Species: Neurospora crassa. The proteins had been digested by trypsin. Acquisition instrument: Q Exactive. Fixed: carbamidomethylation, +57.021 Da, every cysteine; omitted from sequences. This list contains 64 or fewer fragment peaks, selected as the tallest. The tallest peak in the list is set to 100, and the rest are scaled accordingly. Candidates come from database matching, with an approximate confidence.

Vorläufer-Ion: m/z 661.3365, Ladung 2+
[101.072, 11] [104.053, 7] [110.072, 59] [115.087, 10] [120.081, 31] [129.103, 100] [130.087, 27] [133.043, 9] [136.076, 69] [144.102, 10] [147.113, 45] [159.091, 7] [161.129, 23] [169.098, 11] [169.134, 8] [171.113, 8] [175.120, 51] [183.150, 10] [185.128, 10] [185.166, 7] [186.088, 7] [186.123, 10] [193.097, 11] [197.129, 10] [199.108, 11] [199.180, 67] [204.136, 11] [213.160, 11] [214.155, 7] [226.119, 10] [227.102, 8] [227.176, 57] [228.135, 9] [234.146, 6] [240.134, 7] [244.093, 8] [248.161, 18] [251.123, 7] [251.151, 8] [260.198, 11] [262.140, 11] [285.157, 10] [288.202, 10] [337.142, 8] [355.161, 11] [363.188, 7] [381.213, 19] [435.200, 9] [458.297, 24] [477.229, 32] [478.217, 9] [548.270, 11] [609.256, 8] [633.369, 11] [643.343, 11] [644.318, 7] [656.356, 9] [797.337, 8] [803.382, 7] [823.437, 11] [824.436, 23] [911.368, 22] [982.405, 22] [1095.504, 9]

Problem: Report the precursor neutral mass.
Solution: (m/z − 1.00728) × 2 = 1320.658 Da.

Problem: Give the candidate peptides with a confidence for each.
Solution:
* ILIANTSMDTDK (confident)

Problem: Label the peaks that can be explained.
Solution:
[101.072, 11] [n/a] [104.053, 7] [M immonium] [110.072, 59] [n/a] [115.087, 10] [n/a] [120.081, 31] [n/a] [129.103, 100] [y1-H2O] [130.087, 27] [y1-NH3] [133.043, 9] [n/a] [136.076, 69] [n/a] [144.102, 10] [n/a] [147.113, 45] [y1] [159.091, 7] [n/a] [161.129, 23] [n/a] [169.098, 11] [n/a] [169.134, 8] [n/a] [171.113, 8] [n/a] [175.120, 51] [n/a] [183.150, 10] [n/a] [185.128, 10] [n/a] [185.166, 7] [n/a] [186.088, 7] [n/a] [186.123, 10] [n/a] [193.097, 11] [n/a] [197.129, 10] [n/a] [199.108, 11] [n/a] [199.180, 67] [a2] [204.136, 11] [n/a] [213.160, 11] [n/a] [214.155, 7] [n/a] [226.119, 10] [n/a] [227.102, 8] [n/a] [227.176, 57] [b2] [228.135, 9] [n/a] [234.146, 6] [n/a] [240.134, 7] [n/a] [244.093, 8] [n/a] [248.161, 18] [n/a] [251.123, 7] [n/a] [251.151, 8] [n/a] [260.198, 11] [n/a] [262.140, 11] [y2] [285.157, 10] [n/a] [288.202, 10] [n/a] [337.142, 8] [n/a] [355.161, 11] [n/a] [363.188, 7] [y3] [381.213, 19] [n/a] [435.200, 9] [n/a] [458.297, 24] [n/a] [477.229, 32] [n/a] [478.217, 9] [y4] [548.270, 11] [n/a] [609.256, 8] [y5] [633.369, 11] [n/a] [643.343, 11] [n/a] [644.318, 7] [n/a] [656.356, 9] [n/a] [797.337, 8] [y7] [803.382, 7] [n/a] [823.437, 11] [n/a] [824.436, 23] [n/a] [911.368, 22] [n/a] [982.405, 22] [n/a] [1095.504, 9] [y10]